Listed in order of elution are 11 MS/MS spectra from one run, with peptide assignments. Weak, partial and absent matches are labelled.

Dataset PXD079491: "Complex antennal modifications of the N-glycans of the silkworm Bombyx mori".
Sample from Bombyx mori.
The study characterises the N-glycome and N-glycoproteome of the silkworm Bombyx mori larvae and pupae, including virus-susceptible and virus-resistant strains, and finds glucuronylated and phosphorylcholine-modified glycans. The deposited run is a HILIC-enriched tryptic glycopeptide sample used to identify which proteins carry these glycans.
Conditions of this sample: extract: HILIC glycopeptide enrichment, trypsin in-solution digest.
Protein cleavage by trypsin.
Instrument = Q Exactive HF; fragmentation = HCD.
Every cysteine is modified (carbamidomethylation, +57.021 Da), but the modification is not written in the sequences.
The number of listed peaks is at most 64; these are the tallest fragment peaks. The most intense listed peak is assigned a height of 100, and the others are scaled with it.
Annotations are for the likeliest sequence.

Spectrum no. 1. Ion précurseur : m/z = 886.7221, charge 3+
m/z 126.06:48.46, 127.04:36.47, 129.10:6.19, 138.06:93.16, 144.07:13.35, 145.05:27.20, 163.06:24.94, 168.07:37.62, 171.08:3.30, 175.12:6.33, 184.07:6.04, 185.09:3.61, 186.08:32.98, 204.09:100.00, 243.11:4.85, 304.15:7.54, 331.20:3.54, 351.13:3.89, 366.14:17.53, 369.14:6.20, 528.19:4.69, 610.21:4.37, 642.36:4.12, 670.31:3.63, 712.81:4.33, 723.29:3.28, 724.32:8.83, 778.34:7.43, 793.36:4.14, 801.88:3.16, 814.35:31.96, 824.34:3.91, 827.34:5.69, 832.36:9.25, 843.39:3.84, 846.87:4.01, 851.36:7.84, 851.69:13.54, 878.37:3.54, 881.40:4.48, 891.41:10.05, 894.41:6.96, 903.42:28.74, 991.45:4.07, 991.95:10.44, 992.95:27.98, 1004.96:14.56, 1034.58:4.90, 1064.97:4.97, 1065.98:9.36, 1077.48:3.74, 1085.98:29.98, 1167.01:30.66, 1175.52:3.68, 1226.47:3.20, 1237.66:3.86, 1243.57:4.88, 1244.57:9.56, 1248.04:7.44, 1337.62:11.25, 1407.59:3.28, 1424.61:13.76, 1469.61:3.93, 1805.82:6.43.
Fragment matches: y3 +PSK at 331.20 | y12 at 1337.62 | b2 +NQ at 243.11 | y1-H2O at 129.10 | ox HexNAc fragment at 138.06 | ox HexNAc fragment at 144.07 | ox HexNAc-2H2O at 168.07 | ox HexNAc-H2O at 186.08 | ox HexNAc at 204.09 | ox HexHexNAc at 366.14 | ox Hex2HexNAc at 528.19 | Y0++ at 891.41 | Y1++ at 992.95 | Y1+Fuc++ at 1065.98 | Y3++ at 1175.52 | int(PS) at 185.09
Candidates:
1) N[+876.3223]QTTPDCSAEHPLPSK | 90%
Chemical formula: C107H172N24O52S
Theoretical neutral mass: 2657.1273 Da
Precursor error: +6.4 ppm
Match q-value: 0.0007
From protein: EGF-like domain-containing protein (A0A8R2R9B0)
Species: Bombyx mori
Precursor neutral mass: 2657.144 Da
Residues whose order the peaks leave open: N1-Q2, P5-L13, P14-K16

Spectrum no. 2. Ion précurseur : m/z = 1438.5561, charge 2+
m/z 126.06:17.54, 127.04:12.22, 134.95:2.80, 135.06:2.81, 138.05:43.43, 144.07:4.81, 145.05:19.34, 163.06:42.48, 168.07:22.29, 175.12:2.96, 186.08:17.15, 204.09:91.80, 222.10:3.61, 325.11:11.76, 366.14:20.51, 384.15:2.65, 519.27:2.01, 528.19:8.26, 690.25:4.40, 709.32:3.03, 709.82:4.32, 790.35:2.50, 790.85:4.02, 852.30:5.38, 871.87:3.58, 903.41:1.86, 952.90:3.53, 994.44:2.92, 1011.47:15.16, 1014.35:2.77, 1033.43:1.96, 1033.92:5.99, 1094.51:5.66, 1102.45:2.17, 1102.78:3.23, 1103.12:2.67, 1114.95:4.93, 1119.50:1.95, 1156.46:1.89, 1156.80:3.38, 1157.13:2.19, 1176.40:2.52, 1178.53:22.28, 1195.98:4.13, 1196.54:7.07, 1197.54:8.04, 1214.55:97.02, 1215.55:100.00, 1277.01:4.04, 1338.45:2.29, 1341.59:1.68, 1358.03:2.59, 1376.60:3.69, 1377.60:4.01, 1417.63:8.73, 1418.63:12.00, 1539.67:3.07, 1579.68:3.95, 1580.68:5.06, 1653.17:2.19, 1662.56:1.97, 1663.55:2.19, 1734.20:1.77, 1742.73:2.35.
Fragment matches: y1 +R at 175.12 | y4 +ACI at 519.27 | ox HexNAc fragment at 138.05 | ox HexNAc fragment at 144.07 | ox HexNAc-2H2O at 168.07 | ox HexNAc-H2O at 186.08 | ox HexNAc at 204.09 | ox HexHexNAc at 366.14 | ox Hex2HexNAc at 528.19 | Y2++ at 709.32 | Y3++ at 790.35 | Y0 at 1011.47 | Y1 at 1214.55 | Y2 at 1417.63 | Y3 at 1579.68 | Y2++ 13C at 709.82 | Y3++ 13C at 790.85 | Y1 13C at 1215.55 | Y2 13C at 1418.63 | Y3 13C at 1580.68
Candidates:
1) N[+1864.6342]NTYACIR | 90%
Chemical formula: C111H182N16O69S
Theoretical neutral mass: 2875.0945 Da
Precursor error: +1.1 ppm
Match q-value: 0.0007
From protein: Sulfatase N-terminal domain-containing protein (101745680, A0A8R2HS52)
Species: Bombyx mori
Precursor neutral mass: 2875.098 Da
Residues whose order the peaks leave open: N1-Y4, A5-I7

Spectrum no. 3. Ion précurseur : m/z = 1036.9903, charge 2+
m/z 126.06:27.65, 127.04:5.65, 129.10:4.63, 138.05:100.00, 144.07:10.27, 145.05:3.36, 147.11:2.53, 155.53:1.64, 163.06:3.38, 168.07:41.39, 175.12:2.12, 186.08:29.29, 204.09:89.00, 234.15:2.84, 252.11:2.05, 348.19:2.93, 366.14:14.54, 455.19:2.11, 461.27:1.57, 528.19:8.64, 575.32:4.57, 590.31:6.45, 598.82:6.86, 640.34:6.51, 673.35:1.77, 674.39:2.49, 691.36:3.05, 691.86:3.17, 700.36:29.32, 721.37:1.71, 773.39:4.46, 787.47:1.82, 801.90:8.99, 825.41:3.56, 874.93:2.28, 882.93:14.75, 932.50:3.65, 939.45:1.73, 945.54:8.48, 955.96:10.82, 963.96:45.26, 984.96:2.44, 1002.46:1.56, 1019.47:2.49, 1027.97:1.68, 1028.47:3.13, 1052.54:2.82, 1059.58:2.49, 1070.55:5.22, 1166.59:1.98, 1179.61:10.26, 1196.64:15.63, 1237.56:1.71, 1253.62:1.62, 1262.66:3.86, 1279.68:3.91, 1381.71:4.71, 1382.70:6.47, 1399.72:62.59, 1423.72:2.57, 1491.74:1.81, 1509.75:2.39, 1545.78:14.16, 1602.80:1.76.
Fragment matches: y1 +K at 147.11 | y2 +S at 234.15 | y3 +N at 348.19 | y4 +L at 461.27 | y5 +N at 575.32 | y6 +V at 674.39 | y7 +L at 787.47 | y9 +GT at 945.54 | y10 +N at 1059.58 | b2 +HN at 252.11 | y1-H2O at 129.10 | ox HexNAc fragment at 138.05 | ox HexNAc fragment at 144.07 | ox HexNAc-2H2O at 168.07 | ox HexNAc-H2O at 186.08 | ox HexNAc at 204.09 | ox HexHexNAc at 366.14 | ox Hex2HexNAc at 528.19 | Y0++ at 598.82 | Y1++ at 700.36 | Y1+Fuc++ at 773.39 | Y2++ at 801.90 | Y2+Fuc++ at 874.93 | Y3++ at 882.93 | Y4++ at 963.96 | Y0 at 1196.64 | Y1 at 1399.72 | Y1+Fuc at 1545.78 | Y2 at 1602.80
Candidates:
1) HN[+876.3223]GTLVNLNSK | 90%
Chemical formula: C84H141N19O41
Theoretical neutral mass: 2071.9532 Da
Precursor error: +6.2 ppm
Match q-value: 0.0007
From protein: Uncharacterized protein (A0A8R1WKH8)
Species: Bombyx mori
Precursor neutral mass: 2071.966 Da
Residues whose order the peaks leave open: G3-T4

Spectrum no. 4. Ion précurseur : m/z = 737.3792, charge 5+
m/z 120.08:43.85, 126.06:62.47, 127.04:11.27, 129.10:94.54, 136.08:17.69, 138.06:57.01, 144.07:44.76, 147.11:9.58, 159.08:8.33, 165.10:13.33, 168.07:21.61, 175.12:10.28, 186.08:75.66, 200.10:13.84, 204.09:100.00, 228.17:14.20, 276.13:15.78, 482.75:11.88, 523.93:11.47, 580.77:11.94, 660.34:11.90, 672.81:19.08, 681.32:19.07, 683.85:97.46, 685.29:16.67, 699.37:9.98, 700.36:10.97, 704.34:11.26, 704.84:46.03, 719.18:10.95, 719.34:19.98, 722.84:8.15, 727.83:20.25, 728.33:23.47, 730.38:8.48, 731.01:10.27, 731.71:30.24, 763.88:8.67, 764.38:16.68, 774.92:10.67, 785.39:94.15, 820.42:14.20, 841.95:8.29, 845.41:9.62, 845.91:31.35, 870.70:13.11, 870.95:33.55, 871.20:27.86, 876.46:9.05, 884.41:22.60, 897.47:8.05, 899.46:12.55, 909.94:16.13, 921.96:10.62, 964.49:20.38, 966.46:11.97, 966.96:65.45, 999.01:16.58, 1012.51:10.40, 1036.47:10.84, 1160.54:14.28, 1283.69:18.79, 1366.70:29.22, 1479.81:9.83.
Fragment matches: no ion series assigned
Candidates: not identified
Precursor neutral mass: 3681.860 Da

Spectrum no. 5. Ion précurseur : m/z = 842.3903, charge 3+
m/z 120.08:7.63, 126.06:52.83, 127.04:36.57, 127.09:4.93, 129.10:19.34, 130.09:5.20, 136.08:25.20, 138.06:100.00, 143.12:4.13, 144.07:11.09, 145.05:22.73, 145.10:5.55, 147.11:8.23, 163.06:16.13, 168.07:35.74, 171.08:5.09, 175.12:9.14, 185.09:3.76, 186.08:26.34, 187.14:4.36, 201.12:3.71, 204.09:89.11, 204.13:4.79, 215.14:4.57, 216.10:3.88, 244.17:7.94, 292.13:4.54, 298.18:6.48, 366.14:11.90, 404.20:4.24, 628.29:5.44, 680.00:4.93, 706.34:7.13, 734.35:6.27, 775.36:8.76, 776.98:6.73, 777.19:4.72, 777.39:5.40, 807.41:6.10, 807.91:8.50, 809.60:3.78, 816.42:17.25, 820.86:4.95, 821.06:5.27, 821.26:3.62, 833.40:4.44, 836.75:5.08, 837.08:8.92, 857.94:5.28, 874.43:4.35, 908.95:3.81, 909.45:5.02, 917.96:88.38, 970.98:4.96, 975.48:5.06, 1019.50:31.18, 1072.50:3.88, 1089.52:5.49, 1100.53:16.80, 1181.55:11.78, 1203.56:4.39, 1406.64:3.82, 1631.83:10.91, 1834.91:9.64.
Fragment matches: y1 +K at 147.11 | y2 +P at 244.17 | y3 +C at 404.20 | y5 +SH at 628.29 | y6 +F at 775.36 | y7 +V at 874.43 | y8 +T at 975.48 | y9 +N at 1089.52 | y10 +N at 1203.56 | b2 +LT at 215.14 | y1-H2O at 129.10 | y1-NH3 at 130.09 | y9-NH3 at 1072.50 | b3-H2O at 298.18 | b13-H2O++ at 734.35 | a2 at 187.14 | ox HexNAc fragment at 138.06 | ox HexNAc fragment at 144.07 | ox HexNAc-2H2O at 168.07 | ox HexNAc-H2O at 186.08 | ox HexNAc at 204.09 | ox HexHexNAc at 366.14 | Y2+++ at 680.00 | Y0++ at 816.42 | Y1++ at 917.96 | Y2++ at 1019.50 | Y3++ at 1100.53 | Y4++ at 1181.55 | Y0 at 1631.83 | Y1 at 1834.91 | int(TV) at 201.12 | int(NT) at 216.10 | F immonium at 120.08
Candidates:
1) LTTIN[+892.3172]NTVFSHCPK with an M+1 precursor | 90%
Chemical formula: C105H170N22O47S
Theoretical neutral mass: 2523.1309 Da
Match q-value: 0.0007
From protein: Uncharacterized protein (A0A8R2LV52)
Species: Bombyx mori
Precursor neutral mass: 2524.149 Da (M+1 peak)
Residues whose order the peaks leave open: L1-T2, T3-I4, S10-H11

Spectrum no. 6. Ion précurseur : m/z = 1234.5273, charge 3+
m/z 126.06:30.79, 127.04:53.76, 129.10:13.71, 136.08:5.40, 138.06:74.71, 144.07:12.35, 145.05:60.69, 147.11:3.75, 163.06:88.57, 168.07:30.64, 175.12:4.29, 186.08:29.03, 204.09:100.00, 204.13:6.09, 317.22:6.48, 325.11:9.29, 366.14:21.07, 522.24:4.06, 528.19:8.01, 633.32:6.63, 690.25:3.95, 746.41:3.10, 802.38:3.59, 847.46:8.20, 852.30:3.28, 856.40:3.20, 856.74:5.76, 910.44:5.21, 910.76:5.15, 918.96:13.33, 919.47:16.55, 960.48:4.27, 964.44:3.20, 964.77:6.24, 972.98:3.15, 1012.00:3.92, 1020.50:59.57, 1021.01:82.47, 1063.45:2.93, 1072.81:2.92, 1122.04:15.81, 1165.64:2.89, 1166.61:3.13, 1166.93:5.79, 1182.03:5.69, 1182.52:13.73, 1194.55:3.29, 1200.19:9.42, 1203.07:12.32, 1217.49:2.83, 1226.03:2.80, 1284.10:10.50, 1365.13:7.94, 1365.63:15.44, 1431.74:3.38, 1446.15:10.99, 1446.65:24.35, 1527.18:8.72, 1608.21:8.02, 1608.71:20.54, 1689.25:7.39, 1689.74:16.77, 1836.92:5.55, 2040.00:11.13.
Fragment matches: y1 +K at 147.11 | y2 +G at 204.13 | y3 +I at 317.22 | y6 +SND at 633.32 | y7 +L at 746.41 | y8 +T at 847.46 | b4 at 522.24 | y1-H2O at 129.10 | ox HexNAc fragment at 138.06 | ox HexNAc fragment at 144.07 | ox HexNAc-2H2O at 168.07 | ox HexNAc-H2O at 186.08 | ox HexNAc at 204.09 | ox HexHexNAc at 366.14 | ox Hex2HexNAc at 528.19 | Y3+++ at 802.38 | Y4+++ at 856.40 | Y0++ at 918.96 | Y1++ at 1020.50 | Y2++ at 1122.04 | Y3++ at 1203.07 | Y4++ at 1284.10 | Y5++ at 1365.13 | Y0 at 1836.92 | Y1 at 2040.00 | Y4+++ 13C at 856.74 | Y0++ 13C at 919.47 | Y1++ 13C at 1021.01 | Y5++ 13C at 1365.63
Candidates:
1) MKFDSPAN[+1864.6342]VTLSNDIGK | 90%
Chemical formula: C149H245N23O82S
Theoretical neutral mass: 3700.5429 Da
Precursor error: +4.6 ppm
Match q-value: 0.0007
Precursor neutral mass: 3700.560 Da
Residues whose order the peaks leave open: M1-D4, S5-V9, S12-D14

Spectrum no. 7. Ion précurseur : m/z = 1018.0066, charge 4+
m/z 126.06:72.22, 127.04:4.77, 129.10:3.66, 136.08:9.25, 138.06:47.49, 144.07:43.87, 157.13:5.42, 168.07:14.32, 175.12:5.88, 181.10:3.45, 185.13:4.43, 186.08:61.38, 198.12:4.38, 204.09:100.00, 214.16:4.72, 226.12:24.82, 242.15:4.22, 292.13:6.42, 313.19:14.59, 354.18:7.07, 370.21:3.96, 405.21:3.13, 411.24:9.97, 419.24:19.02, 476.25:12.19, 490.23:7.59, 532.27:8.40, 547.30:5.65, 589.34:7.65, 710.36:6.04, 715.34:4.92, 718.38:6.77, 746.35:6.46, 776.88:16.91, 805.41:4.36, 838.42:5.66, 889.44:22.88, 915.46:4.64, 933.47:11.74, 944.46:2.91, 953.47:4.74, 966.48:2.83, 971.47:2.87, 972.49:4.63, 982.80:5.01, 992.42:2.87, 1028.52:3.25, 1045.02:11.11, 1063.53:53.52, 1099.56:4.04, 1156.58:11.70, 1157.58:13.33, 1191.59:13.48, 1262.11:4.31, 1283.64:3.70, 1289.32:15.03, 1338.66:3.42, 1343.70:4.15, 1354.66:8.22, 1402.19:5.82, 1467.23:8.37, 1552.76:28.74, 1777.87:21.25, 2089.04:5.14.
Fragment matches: no ion series assigned
Candidates: no reliable match
Precursor neutral mass: 4067.997 Da

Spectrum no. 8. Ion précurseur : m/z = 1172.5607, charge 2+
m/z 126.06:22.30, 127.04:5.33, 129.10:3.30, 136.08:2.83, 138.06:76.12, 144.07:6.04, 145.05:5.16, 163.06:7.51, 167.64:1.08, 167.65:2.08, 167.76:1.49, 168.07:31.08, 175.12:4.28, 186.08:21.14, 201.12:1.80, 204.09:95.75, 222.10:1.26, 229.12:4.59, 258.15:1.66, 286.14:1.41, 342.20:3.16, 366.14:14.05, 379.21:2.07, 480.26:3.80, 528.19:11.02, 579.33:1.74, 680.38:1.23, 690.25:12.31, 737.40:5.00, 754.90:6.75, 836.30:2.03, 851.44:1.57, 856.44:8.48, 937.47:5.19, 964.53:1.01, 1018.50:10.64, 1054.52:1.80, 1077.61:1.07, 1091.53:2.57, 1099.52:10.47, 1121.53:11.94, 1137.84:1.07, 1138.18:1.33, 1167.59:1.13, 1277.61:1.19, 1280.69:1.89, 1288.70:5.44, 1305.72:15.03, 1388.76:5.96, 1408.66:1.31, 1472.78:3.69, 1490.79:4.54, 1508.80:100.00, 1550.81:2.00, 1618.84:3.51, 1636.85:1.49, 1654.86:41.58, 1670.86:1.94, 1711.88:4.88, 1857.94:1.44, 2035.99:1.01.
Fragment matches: y1 +R at 175.12 | y3 +GF at 379.21 | y4 +T at 480.26 | y5 +V at 579.33 | y6 +T at 680.38 | y7 +G at 737.40 | y8 +N at 851.44 | y9 +L at 964.53 | y10 +L at 1077.61 | b2 +VE at 229.12 | b3 +L at 342.20 | a2 at 201.12 | ox HexNAc fragment at 138.06 | ox HexNAc fragment at 144.07 | ox HexNAc-2H2O at 168.07 | ox HexNAc-H2O at 186.08 | ox HexNAc at 204.09 | ox HexHexNAc at 366.14 | ox Hex2HexNAc at 528.19 | Y1++ at 754.90 | Y2++ at 856.44 | Y3++ at 937.47 | Y4++ at 1018.50 | Y5++ at 1099.52 | Y0 at 1305.72 | Y1 at 1508.80 | Y1+Fuc at 1654.86 | Y2 at 1711.88 | Y2+Fuc at 1857.94 | Y4 at 2035.99 | int(GTV) at 258.15
Candidates:
1) VELLNGTVTGFR plus an N-glycan near 1038 Da; its composition is open | 90%
Precursor neutral mass: 2343.107 Da

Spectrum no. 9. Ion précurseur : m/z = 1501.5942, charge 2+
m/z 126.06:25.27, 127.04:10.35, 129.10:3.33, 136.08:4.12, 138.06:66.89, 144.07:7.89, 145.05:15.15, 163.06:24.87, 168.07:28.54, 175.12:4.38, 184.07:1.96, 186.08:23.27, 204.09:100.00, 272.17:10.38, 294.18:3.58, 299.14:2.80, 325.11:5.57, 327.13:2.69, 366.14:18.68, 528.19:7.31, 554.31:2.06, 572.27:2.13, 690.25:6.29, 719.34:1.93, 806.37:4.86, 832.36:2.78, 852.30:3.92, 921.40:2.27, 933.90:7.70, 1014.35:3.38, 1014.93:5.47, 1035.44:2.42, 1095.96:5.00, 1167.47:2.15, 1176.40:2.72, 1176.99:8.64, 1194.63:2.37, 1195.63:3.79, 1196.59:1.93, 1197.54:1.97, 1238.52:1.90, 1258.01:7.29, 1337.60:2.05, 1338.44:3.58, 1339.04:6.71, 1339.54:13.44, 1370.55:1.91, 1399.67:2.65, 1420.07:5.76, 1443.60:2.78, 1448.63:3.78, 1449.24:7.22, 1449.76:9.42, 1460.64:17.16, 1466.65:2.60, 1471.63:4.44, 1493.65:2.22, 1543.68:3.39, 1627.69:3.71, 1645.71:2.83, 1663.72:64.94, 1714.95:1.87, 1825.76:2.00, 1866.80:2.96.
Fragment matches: y2 +FK at 294.18 | y4 +YD at 572.27 | y5 +F at 719.34 | y6 +S at 806.37 | y7 +D at 921.40 | y8 +N at 1035.44 | b2 +YY at 327.13 | b9 at 1167.47 | y1-H2O at 129.10 | a2 at 299.14 | ox HexNAc fragment at 138.06 | ox HexNAc fragment at 144.07 | ox HexNAc-2H2O at 168.07 | ox HexNAc-H2O at 186.08 | ox HexNAc at 204.09 | ox HexHexNAc at 366.14 | ox Hex2HexNAc at 528.19 | Y1++ at 832.36 | Y2++ at 933.90 | Y3++ at 1014.93 | Y4++ at 1095.96 | Y5++ at 1176.99 | Y0 at 1460.64 | Y1 at 1663.72 | Y2 at 1866.80 | Y immonium at 136.08
Candidates:
1) YYVN[+1540.5285]DSFYDFK with an M+1 precursor | 90%
Chemical formula: C129H185N15O66
Theoretical neutral mass: 3000.1581 Da
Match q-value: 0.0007
From protein: Serine protease K12H4.7 (A0A8R2QY60)
Species: Bombyx mori
Precursor neutral mass: 3001.174 Da (M+1 peak)
Residues whose order the peaks leave open: Y8-D9, F10-K11

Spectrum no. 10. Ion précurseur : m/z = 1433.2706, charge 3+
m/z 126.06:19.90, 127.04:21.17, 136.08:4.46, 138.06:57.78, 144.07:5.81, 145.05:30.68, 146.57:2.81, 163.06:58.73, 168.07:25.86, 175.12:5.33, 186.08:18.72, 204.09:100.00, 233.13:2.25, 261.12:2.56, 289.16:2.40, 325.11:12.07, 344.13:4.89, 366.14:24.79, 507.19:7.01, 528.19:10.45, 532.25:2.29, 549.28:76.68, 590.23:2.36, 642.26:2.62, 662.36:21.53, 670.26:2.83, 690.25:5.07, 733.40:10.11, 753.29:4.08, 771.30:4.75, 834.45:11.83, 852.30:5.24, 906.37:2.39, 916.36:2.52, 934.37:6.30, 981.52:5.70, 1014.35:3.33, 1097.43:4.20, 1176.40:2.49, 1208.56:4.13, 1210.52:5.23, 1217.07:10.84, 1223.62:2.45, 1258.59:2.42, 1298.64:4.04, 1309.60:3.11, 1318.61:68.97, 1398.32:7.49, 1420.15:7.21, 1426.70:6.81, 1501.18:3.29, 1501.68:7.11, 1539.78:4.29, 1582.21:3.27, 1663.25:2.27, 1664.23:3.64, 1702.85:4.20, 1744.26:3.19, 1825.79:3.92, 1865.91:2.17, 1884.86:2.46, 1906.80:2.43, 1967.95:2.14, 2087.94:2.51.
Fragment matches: y1 +R at 175.12 | y2 +N at 289.16 | y4 +PY at 549.28 | y5 +L at 662.36 | y6 +A at 733.40 | y7 +T at 834.45 | y8 +F at 981.52 | y10 +QN at 1223.62 | b2 +YP at 261.12 | b4 +MD at 507.19 | b5 +Y at 670.26 | b6 +T at 771.30 | b7 +Y at 934.37 | b8 +Y at 1097.43 | b9 +I at 1210.52 | b15 at 1884.86 | y4-NH3 at 532.25 | b6-H2O at 753.29 | b7-H2O at 916.36 | a2 at 233.13 | a5 at 642.26 | a7 at 906.37 | ox HexNAc fragment at 138.06 | ox HexNAc fragment at 144.07 | ox HexNAc-2H2O at 168.07 | ox HexNAc-H2O at 186.08 | ox HexNAc at 204.09 | ox HexHexNAc at 366.14 | ox Hex2HexNAc at 528.19 | Y0++ at 1217.07 | Y1++ at 1318.61 | Y2++ at 1420.15 | Y3++ at 1501.18 | Y4++ at 1582.21 | int(PMD) at 344.13 | Y immonium at 136.08 | Y3++ 13C at 1501.68
Candidates:
1) YPMDYTYYIQNFTALPYNR with an N-glycan of about 1865 Da, composition not settled | 90%
Precursor neutral mass: 4296.790 Da

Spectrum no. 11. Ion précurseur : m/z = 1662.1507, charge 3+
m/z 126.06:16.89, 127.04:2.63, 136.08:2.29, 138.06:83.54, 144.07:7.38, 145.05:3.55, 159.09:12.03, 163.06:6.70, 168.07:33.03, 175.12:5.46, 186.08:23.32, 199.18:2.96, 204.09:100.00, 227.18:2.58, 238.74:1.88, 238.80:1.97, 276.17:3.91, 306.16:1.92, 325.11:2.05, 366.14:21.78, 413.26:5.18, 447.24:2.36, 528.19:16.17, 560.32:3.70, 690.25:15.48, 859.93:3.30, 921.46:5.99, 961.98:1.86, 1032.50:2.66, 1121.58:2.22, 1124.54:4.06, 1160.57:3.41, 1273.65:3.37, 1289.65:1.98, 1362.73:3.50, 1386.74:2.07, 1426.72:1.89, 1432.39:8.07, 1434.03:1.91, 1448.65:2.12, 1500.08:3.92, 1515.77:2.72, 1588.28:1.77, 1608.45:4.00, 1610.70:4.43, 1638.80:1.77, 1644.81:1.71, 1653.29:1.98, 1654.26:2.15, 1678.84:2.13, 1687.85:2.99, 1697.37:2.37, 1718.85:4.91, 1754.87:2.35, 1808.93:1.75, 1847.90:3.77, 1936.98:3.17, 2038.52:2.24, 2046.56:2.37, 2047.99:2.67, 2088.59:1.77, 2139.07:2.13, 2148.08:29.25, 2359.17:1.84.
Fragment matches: y1 +R at 175.12 | y2 +T at 276.17 | b2 +IL at 227.18 | b3 +W at 413.26 | b4 +F at 560.32 | b8 at 1032.50 | b9 +Q at 1160.57 | b10 +L at 1273.65 | b11 +L at 1386.74 | b12 +E at 1515.77 | b15 +GVH at 1808.93 | b16 +Q at 1936.98 | b30++ at 1687.85 | y20-NH3 at 2139.07 | b30-H2O++ at 1678.84 | a2 at 199.18 | ox HexNAc fragment at 138.06 | ox HexNAc fragment at 144.07 | ox HexNAc-2H2O at 168.07 | ox HexNAc-H2O at 186.08 | ox HexNAc at 204.09 | ox HexHexNAc at 366.14 | ox Hex2HexNAc at 528.19 | Y1+++ at 1432.39 | Y2+++ at 1500.08 | Y1++ at 2148.08 | int(LWF) at 447.24 | W immonium at 159.09
Candidates:
1) ILWFLDDEQLLEGVHQPVVTDEPGSDLQTVSQNITR with an N-glycan of about 892 Da, composition not settled | 90%
Precursor neutral mass: 4983.430 Da